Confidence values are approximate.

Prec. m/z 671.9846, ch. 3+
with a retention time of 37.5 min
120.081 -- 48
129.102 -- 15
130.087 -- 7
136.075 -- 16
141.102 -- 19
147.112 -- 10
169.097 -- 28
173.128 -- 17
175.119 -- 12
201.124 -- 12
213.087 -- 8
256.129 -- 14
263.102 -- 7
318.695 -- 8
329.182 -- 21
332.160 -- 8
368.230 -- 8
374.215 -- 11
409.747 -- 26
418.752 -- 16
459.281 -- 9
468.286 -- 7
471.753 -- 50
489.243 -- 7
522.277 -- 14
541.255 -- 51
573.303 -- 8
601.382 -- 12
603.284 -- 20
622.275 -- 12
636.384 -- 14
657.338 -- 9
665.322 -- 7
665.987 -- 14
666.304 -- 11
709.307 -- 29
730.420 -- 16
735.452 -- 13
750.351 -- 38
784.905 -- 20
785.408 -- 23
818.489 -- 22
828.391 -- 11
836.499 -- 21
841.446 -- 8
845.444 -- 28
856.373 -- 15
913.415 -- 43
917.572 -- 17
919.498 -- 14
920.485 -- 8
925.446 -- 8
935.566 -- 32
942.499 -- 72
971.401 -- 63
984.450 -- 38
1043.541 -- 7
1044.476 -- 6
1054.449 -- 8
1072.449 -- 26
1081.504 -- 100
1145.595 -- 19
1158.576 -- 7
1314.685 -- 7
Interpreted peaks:
- y1 +K, 147.112
- y5, 601.382
- y6 +E, 730.420
- y7 +D, 845.444
- y8 +P, 942.499
- y8(2+), 471.753
- y9 +T, 1043.541
- y9(2+), 522.277
- y10 +D, 1158.576
- b6, 622.275
- b7 +S, 709.307
- b8 +F, 856.373
- b9 +D, 971.401
- b10 +T, 1072.449
- y1-H2O, 129.102
- y1-NH3, 130.087
- b10-H2O, 1054.449
- parent-H2O(3+), 665.987
- parent-NH3(3+), 666.304
- immonium F, 120.081
Candidate: GRGTFCSFDTPDEAIRNK
Posterior probability: 0.99
Modifications: none
Elemental formula: C85H132N26O29S
Calculated mass: 2012.9374 Da
Precursor error: -2.7 ppm
Cleavages seen: 9 of 17
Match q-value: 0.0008
Protein: 4-aminobutyrate aminotransferase, mitochondrial (Abat, P61922)
Protein positions: 435-452

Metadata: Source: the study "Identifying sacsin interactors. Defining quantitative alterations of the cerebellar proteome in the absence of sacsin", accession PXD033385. Species listed for the study: Homo sapiens and Mus musculus. Sample conditions: strain: C57BL/6; material: cerebellum; genotype: wild type; extract: whole tissue lysate (8 M urea); method: Orbitrap Exploris 480. Protein digestion was performed with trypsin. The fragmentation method was HCD.